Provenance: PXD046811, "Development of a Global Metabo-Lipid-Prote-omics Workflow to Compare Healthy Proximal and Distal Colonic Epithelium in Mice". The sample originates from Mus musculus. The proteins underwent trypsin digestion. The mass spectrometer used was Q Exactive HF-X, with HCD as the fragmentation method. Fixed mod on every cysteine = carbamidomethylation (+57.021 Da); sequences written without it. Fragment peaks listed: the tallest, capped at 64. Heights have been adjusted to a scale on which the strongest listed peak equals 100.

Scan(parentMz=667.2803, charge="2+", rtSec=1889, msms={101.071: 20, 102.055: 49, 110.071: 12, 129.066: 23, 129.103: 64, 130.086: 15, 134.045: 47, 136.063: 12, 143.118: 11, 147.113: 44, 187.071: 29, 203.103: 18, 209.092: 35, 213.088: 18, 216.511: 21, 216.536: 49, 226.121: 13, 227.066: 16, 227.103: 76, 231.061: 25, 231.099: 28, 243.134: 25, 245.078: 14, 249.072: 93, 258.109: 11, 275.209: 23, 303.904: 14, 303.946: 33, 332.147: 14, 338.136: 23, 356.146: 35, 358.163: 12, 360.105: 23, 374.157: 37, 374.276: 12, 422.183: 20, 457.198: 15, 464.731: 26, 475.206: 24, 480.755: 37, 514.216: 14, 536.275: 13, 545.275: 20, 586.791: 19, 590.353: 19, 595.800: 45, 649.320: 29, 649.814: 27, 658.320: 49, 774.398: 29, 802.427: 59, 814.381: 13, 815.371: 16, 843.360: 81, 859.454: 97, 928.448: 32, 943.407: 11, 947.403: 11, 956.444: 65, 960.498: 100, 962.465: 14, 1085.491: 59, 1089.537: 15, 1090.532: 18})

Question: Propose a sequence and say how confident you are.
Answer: AGEEDRGQLEDD
P(correct): 99%

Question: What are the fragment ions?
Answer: 134.045 y1 +D, 249.072 y2 +D, 947.403 y8, 129.066 b2 +AG, 258.109 b3 +E, 843.360 b8, 422.183 b8++, 956.444 b9 +L, 1085.491 b10 +E, 231.061 y2-H2O, 360.105 y3-H2O, 101.071 a2, 815.371 a8, 928.448 a9, 358.163 internal LED, 102.055 Imm-E

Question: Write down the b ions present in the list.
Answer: b2, b3, b8, b9 and b10.